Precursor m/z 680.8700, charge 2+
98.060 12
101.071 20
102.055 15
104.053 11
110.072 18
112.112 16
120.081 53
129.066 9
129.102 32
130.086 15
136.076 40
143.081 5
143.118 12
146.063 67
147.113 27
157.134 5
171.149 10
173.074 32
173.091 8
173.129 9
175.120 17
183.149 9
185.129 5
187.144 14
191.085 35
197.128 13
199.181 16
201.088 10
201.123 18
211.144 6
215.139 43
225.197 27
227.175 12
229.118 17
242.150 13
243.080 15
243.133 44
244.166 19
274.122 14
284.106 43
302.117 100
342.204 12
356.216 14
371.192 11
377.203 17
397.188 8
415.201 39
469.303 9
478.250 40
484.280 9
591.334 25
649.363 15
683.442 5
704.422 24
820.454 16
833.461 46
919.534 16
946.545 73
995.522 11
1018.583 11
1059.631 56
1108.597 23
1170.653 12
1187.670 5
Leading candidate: (ac)-MQLLEIITTEK
Estimated probability: 99%
Modified residues: acetylation on the N-terminus; Calculated mass: 1359.7320 Da; Matched intensity: 61%; Bond coverage: 8 of 10; Protein: Trifunctional enzyme subunit alpha, mitochondrial (HADHA, P40939); Protein positions: 506-516; Neutral mass: 1359.725 Da
Annotation: immonium Q = 101.071 | immonium E = 102.055 | immonium M = 104.053 | y1-18 = 129.102 | y1-17 = 130.086 | a1 = 146.063 | y1 = 147.113 | int(IT-28) = 187.144 | int(IT-18) = 197.128 | int(LL-28) = 199.181 | int(IT) = 215.139 | int(LL) = 227.175 | int(QL) = 242.150 | int(LE) = 243.133 | a2 = 274.122 | b2-18 = 284.106 | b2 = 302.117 | int(LLE) = 356.216 | y3 = 377.203 | b3-18 = 397.188 | b3 = 415.201 | int(LLEI) = 469.303 | y4 = 478.250 | y5 = 591.334 | y6 = 704.422 | y7 = 833.461 | y8 = 946.545 | y9 = 1059.631 | y10-17 = 1170.653

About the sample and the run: Sample organism: Homo sapiens. Conditions of this sample: strain: OVISE; material: cultured cells; genotype: ARID1A mutant with tet-inducible wild-type ARID1A; treatment: vehicle (DMSO); time: 96 h; medium: RPMI 1640 with 10% fetal calf serum. Peptides were generated by digestion with trypsin. Spectra were acquired by HCD fragmentation.